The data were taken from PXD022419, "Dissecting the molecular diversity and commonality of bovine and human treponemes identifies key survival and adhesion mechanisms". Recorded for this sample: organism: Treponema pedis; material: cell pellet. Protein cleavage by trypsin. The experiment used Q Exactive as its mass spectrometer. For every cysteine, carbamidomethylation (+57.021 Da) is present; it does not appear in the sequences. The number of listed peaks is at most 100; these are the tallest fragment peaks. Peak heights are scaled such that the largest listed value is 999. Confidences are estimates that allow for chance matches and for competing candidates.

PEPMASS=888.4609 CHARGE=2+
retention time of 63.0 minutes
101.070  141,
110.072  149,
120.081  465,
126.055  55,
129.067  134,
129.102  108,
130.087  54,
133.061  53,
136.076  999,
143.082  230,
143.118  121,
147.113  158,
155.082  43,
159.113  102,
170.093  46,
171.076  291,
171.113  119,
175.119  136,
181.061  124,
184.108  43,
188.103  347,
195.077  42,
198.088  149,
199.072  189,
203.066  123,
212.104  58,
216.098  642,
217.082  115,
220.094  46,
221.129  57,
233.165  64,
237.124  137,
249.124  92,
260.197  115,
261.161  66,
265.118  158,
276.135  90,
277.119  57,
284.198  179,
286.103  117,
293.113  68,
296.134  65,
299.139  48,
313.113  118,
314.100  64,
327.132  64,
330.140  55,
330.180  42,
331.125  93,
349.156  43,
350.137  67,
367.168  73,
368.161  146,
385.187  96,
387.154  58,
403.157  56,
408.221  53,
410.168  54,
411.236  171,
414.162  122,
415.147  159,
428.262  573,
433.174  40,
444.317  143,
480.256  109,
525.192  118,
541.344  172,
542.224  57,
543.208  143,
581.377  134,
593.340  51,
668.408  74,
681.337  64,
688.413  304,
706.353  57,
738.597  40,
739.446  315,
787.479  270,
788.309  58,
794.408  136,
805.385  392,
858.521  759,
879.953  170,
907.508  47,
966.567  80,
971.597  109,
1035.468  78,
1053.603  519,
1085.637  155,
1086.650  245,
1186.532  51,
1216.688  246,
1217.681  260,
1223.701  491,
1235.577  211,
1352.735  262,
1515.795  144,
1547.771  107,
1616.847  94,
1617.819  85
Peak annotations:
175.119 → y1
428.262 → y4
541.344 → y5
688.413 → y6
787.479 → y7
858.521 → y8
971.597 → y9
1085.637 → y10
1216.688 → y11
1235.577 → b11
411.236 → y4-NH3
212.104 → b2-H2O
327.132 → b3-H2O
414.162 → b4-H2O
415.147 → b4-NH3
542.224 → b5-H2O
543.208 → b5-NH3
101.070 → a1
879.953 → precursor-NH3^2
284.198 → int. IAV
120.081 → imm(F)
1217.681 → y11+i
Best candidate: QTDSQMNIAVFLPGVR, 0.99
Modifications: none
Precursor mass error: +2.1 ppm
Bonds covered: 9 of 15
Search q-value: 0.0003
Measured neutral mass: 1774.907 Da
Probably co-isolated: NTDSTFGYYTYEGISNIASHAIIK (3+, m/z 889.10): y1 147.113, b2 216.098, y2 260.197, b3 331.125, y4 444.317, y5 581.377, y6 668.408, y7 739.446, y9 966.567, y10 1053.603